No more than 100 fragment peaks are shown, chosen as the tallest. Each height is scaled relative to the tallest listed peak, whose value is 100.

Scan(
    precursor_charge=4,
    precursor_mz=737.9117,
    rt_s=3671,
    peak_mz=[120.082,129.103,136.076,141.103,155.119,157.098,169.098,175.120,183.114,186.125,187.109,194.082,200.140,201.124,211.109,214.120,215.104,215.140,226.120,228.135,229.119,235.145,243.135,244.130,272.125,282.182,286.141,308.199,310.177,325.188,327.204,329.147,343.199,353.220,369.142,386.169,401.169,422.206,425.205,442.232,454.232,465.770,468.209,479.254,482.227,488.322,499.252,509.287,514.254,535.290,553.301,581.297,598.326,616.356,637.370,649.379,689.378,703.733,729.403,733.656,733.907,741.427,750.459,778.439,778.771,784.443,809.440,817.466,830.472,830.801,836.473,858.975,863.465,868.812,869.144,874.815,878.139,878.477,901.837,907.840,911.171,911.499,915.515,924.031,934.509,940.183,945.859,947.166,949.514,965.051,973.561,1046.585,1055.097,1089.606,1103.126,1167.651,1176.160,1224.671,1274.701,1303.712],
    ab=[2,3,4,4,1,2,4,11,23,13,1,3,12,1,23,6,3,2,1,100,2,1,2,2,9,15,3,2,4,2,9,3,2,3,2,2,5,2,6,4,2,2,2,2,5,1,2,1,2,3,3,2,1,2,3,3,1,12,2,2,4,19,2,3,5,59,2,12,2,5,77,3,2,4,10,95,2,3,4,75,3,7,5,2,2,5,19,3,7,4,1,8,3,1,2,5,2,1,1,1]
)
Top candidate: LNVDGVEIYVIVTRNVFSHRLSVYR - very high, 99%
Mods: none
Formula: C134H214N38O37
Monoisotopic mass: 2947.6032 Da
Precursor error: +4.9 ppm
Matched intensity: 84%
Bonds covered: 15 of 24
From protein: Phosphatidylinositol 5-phosphate 4-kinase type-2 alpha (PIP4K2A, P48426)
Residues: 184-208
Species: Homo sapiens
Measured neutral mass: 2947.618 Da
Peaks accounted for:
- immonium F, 120.082
- internal GV-CO, 129.103
- immonium Y, 136.076
- internal GV, 157.098
- internal SV-H2O, 169.098
- y1, 175.120
- internal VT-H2O, 183.114
- internal NV-CO, 186.125
- internal SV, 187.109
- a2, 200.140
- internal VT, 201.124
- b2-NH3, 211.109
- internal NV, 214.120
- internal VD, 215.104
- internal EI-CO, 215.140
- b2, 228.135
- internal VE, 229.119
- internal EI, 243.135
- internal VDG, 272.125
- internal GVE, 286.141
- b3-NH3, 310.177
- b3, 327.204
- internal NVD, 329.147
- internal NVDG, 386.169
- internal DGVE, 401.169
- b4-NH3, 425.205
- b4, 442.232
- y7^2, 465.770
- b5-NH3, 482.227
- b5, 499.252
- y8^2, 509.287
- b6-NH3, 581.297
- b6, 598.326
- y15^3, 616.356
- y5, 637.370
- y16^3, 649.379
- y11^2, 689.378
- y17^3, 703.733
- precursor-NH3^4, 733.656
- precursor-NH3^4 isotope, 733.907
- y18^3, 741.427
- y19^3, 784.443
- y13-NH3^2, 809.440
- y20^3, 817.466
- y21^3, 836.473
- y14-NH3^2, 858.975
- y22^3, 874.815
- y23^3, 907.840
- y15-NH3^2, 915.515
- y15^2, 924.031
- y24^3, 945.859
- y16-NH3^2, 965.051
- y16^2, 973.561
- y17-NH3^2, 1046.585
- y17^2, 1055.097
- y18-NH3^2, 1103.126
- y19-NH3^2, 1167.651
- y19^2, 1176.160

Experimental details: Derived from Homo sapiens. Enzyme used for proteolysis: trypsin. Acquired with HCD fragmentation.